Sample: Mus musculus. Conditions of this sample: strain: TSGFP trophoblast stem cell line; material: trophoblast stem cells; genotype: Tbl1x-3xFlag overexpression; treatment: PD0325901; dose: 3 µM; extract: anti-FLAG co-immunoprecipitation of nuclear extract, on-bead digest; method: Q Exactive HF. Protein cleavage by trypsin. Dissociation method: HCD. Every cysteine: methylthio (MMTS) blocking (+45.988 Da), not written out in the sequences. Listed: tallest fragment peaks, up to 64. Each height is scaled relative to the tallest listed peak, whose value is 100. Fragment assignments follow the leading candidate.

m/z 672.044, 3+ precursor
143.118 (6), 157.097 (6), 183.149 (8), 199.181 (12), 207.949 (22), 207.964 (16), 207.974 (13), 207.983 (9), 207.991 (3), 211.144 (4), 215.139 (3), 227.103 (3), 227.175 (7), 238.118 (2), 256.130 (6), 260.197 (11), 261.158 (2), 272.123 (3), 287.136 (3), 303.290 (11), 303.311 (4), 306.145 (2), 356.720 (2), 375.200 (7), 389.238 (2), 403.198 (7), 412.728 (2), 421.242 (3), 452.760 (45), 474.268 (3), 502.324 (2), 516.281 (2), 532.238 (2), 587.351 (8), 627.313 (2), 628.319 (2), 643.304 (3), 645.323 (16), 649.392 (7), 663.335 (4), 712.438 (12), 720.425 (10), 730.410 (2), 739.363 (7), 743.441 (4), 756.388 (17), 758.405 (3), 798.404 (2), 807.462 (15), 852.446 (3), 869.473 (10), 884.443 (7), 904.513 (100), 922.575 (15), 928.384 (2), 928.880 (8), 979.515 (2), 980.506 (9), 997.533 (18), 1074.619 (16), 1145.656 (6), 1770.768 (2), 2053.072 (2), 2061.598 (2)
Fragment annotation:
260.20: y2
389.24: y3
502.32: y4
649.39: y5
720.43: y6
807.46: y7
904.51: y8
452.76: y8++
1074.62: y10
1145.66: y11
227.18: b2
756.39: b7
869.47: b8
997.53: b10
739.36: b7-NH3
852.45: b8-NH3
979.52: b10-H2O
980.51: b10-NH3
199.18: a2
183.15: IP-CO internal
211.14: IP internal
238.12: PSA-H2O internal
256.13: PSA internal
261.16: FL internal
287.14: SAQ internal
306.15: SAF internal
403.20: PSAF internal
516.28: PSAFL internal
645.32: PSAFLE internal
Possible peptides:
* LLSAQENIAGIPSAFLELK - confident, 99%
Modified residues: none; Elemental formula: C92H152N22O28; Theoretical neutral mass: 2013.1146 Da; Explained intensity: 64%; Protein's organism: Mus musculus; Stretches of unproven order: S3-N7, L18-K19